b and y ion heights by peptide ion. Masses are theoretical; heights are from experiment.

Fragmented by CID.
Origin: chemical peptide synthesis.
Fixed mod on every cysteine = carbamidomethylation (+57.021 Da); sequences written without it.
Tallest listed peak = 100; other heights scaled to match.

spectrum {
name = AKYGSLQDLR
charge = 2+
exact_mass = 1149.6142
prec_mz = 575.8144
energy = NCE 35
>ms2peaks
175.119|2 y1
200.139|10 b2
254.132|1 b5++
288.203|81 y2
363.203|8 b3
366.206|1 y6++
403.230|3 y3
420.224|2 b4
432.217|1 b8++
476.248|4 y8++
507.256|2 b5
531.289|7 y4
540.296|5 y9++
620.340|4 b6
644.373|6 y5
731.405|6 y6
748.399|2 b7
788.426|31 y7
863.426|100 b8
951.489|76 y8
976.510|3 b9
1079.584|1 y9
}

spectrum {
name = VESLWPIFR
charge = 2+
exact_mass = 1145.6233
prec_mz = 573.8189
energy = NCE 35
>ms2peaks
175.119|1 y1
229.118|12 b2
316.150|6 b3
322.187|2 y2
416.247|1 y6++
429.234|18 b4
435.271|2 y3
459.763|3 y7++
524.285|4 y8++
532.324|56 y4
615.314|27 b5
712.366|1 b6
718.404|100 y5
825.451|2 b7
831.488|4 y6
918.520|22 y7
972.519|2 b8
1047.562|1 y8
}

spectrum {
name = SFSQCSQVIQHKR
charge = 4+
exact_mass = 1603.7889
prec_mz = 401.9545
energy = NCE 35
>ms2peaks
147.429|2 y3+++
152.111|1 y2++
175.119|8 y1
190.115|1 y4+++
220.640|1 y3++
235.108|20 b2
284.669|4 y4++
303.519|18 y7+++
322.140|4 b3
341.211|24 y5++
385.873|20 y9+++
390.746|79 y6++
428.559|6 y10+++
440.273|8 y3
450.198|6 b4
454.775|36 y7++
457.570|100 y11+++
477.566|7 b12+++
498.291|40 y8++
568.331|1 y4
578.306|15 y9++
610.229|5 b5
681.415|1 y5
685.852|1 y11++
697.261|1 b6
715.846|1 b12++
780.484|1 y6
825.320|2 b7
908.542|1 y7
}

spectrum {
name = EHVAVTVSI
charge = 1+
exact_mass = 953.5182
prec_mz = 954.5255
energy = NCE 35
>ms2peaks
267.109|1 b2
318.202|1 y3
366.177|7 b3
419.250|11 y4
437.214|10 b4
518.318|18 y5
536.283|38 b5
589.356|4 y6
637.330|28 b6
688.424|3 y7
736.399|100 b7
823.431|46 b8
825.483|2 y8
}